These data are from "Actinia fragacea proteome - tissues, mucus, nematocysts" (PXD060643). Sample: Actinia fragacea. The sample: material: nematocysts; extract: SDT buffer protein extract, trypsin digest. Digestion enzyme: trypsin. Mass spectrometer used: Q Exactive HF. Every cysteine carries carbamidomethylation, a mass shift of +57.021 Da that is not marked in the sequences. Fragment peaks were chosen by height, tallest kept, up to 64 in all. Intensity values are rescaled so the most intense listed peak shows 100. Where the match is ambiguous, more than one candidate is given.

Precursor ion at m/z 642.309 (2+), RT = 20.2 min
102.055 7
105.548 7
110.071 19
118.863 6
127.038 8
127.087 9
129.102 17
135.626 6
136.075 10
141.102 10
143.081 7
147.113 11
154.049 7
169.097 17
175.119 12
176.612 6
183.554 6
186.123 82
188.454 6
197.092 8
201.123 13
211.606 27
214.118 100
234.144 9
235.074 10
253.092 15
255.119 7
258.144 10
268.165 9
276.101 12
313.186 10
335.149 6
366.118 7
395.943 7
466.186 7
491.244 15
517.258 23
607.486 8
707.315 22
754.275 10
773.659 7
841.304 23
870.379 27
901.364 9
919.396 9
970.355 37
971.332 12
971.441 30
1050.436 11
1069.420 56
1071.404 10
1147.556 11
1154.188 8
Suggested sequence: VNVTYSETDQK
Match probability: 0.99
Elemental formula: C54H86N14O22 | Theoretical neutral mass: 1282.6041 Da | Backbone bonds with an ion: 6 of 10 | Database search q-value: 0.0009 | Source protein: Uncharacterized protein LOC116303273 isoform X1 (LOC116303273, A0A6P8IQF0) | Residues: 303-313 | Observed mass: 1282.603 Da
Fragment assignments:
102.055 7 imm. E
105.548 7 none
110.071 19 none
118.863 6 none
127.038 8 none
127.087 9 none
129.102 17 y1-18
135.626 6 none
136.075 10 imm. Y
141.102 10 none
143.081 7 none
147.113 11 y1
154.049 7 none
169.097 17 none
175.119 12 none
176.612 6 none
183.554 6 none
186.123 82 a2
188.454 6 none
197.092 8 b2-17
201.123 13 none
211.606 27 none
214.118 100 b2
234.144 9 none
235.074 10 none
253.092 15 none
255.119 7 none
258.144 10 y2-17
268.165 9 none
276.101 12 none
313.186 10 b3
335.149 6 none
366.118 7 none
395.943 7 none
466.186 7 none
491.244 15 y4
517.258 23 none
607.486 8 none
707.315 22 y6
754.275 10 none
773.659 7 none
841.304 23 none
870.379 27 y7
901.364 9 none
919.396 9 none
970.355 37 none
971.332 12 none
971.441 30 none
1050.436 11 none
1069.420 56 none
1071.404 10 none
1147.556 11 none
1154.188 8 none